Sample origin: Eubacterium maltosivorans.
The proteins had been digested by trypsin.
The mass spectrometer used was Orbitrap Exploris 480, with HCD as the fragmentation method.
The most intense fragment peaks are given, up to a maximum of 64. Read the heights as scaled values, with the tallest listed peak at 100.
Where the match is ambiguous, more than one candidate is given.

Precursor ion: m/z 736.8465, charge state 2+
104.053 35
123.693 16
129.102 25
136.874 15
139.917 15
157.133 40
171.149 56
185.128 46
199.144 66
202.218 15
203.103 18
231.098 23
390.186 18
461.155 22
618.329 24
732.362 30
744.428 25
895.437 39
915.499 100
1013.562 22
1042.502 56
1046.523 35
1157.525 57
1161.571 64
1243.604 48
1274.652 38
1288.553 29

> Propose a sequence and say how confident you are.
ALMDFYNDNTIR, 99%

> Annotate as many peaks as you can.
[(1157.525, "y9"), (1042.502, "y8"), (185.128, "b2"), (157.133, "a2"), (895.437, "y7"), (104.053, "M immonium"), (732.362, "y6"), (1288.553, "y10"), (618.329, "y5")]

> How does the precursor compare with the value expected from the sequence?
The m/z calculates to 736.8456, so the error is +1.3 ppm.